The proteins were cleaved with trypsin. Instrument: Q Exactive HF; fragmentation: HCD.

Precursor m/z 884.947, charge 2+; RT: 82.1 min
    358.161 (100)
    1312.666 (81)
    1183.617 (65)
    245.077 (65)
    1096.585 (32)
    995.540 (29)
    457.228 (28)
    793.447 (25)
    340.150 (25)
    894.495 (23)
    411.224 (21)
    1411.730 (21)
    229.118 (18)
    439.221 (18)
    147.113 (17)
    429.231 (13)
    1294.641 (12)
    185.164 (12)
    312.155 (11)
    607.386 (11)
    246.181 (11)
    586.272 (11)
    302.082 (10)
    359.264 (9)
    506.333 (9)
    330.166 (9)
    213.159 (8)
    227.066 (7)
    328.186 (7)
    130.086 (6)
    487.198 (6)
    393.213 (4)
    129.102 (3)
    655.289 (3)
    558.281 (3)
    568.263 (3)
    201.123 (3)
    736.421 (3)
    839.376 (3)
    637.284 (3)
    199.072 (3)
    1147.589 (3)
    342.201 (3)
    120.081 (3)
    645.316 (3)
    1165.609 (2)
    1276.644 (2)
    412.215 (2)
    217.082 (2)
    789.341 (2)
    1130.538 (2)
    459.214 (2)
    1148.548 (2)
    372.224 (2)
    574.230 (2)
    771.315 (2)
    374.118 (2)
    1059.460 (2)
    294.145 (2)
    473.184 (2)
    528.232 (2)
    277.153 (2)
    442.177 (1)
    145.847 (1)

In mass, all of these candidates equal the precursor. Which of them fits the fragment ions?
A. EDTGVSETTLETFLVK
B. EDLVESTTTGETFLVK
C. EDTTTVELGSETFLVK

Option: B; peptide: EDLVESTTTGETFLVK. Number of matched b and y ions: 7 for A, 17 for B and 7 for C.

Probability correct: 0.99
Ion assignments:
y1 +K 147.113
y2 +V 246.181
y3 +L 359.264
y4 +F 506.333
y5 +T 607.386
y6 +E 736.421
y7 +G 793.447
y8 +T 894.495
y9 +T 995.540
y10 +T 1096.585
y11 +S 1183.617
y12 +E 1312.666
y13 +V 1411.730
b2 +ED 245.077
b3 +L 358.161
b4 +V 457.228
b5 +E 586.272
y1-H2O 129.102
y1-NH3 130.086
y11-H2O 1165.609
y12-H2O 1294.641
b2-H2O 227.066
b3-H2O 340.150
b4-H2O 439.221
b5-H2O 568.263
b6-H2O 655.289
a2 217.082
a3 330.166
a4 429.231
int(LV-CO) 185.164
int(DL-CO) 201.123
int(LV) 213.159
int(DL) 229.118
int(DLV) 328.186
int(LVE) 342.201
immonium F 120.081